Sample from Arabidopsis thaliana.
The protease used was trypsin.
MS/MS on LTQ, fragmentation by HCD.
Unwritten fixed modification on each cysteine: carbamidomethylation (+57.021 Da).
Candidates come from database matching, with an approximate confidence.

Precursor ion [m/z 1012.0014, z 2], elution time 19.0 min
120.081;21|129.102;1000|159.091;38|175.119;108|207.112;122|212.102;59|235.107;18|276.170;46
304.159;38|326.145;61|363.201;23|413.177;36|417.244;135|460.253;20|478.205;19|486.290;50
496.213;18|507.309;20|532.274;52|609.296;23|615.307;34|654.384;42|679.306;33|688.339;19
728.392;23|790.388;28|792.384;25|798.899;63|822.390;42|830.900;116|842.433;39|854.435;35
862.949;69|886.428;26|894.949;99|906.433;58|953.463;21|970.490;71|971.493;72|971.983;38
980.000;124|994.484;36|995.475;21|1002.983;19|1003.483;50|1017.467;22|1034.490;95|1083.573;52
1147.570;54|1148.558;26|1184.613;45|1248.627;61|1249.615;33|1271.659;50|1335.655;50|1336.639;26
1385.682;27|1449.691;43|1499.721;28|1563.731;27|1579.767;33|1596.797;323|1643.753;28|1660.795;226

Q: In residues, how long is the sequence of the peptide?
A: The peptide is 17 residues long.

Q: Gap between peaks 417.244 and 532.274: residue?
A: The gap amounts to 115.030; the matching residue is aspartate (D) at residue mass 115.027.

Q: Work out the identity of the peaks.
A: 175.119: y1 +R, 304.159: y2 +E, 417.244: y3 +I, 532.274: y4 +D, 679.306: y5 +M[Oxidation], 792.384: y6 +L, 906.433: y7 +N, 1034.490: y8 +Q, 1147.570: y9 +I, 1248.627: y10 +T, 1335.655: y11 +S, 1449.691: y12 +N, 1563.731: y13 +N, 1660.795: y14 +P, 830.900: y14++, 894.949: y15++ +K, 235.107: b2 +SF, 363.201: b3 +K, 460.253: b4 +P, 688.339: b6 +NN, 615.307: y5-CH4SO, 728.392: y6-CH4SO, 842.433: y7-CH4SO, 970.490: y8-CH4SO, 1017.467: y8-NH3, 1083.573: y9-CH4SO, 1271.659: y11-CH4SO, 1596.797: y14-CH4SO, 1643.753: y14-NH3, 798.899: y14-CH4SO++, 822.390: y14-NH3++, 862.949: y15-CH4SO++, 886.428: y15-NH3++, 971.493: b9-H2O, 207.112: a2, 980.000: p-CH4SO++, 1002.983: p-H2O++, 1003.483: p-NH3++, 326.145: PNN internal, 413.177: PNNS internal, 120.081: F immonium

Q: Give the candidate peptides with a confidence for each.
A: SFKPNNSTIQNLM[Oxidation]DIER
Probability: 0.99
Next best: none

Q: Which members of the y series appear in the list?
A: y1, y2, y3, y4, y5, y6, y7, y8, y9, y10, y11, y12, y13, y14 and y15.

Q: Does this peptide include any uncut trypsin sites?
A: None.

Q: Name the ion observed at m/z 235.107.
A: Assignment for m/z 235.107: b2, i.e. the first 2 residues (SF), charge 1+.

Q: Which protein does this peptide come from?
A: Protein QUA-QUINE STARCH (QQS, Q3E7K4), residues 14 to 30 (not unique: other genes encoding it, 3).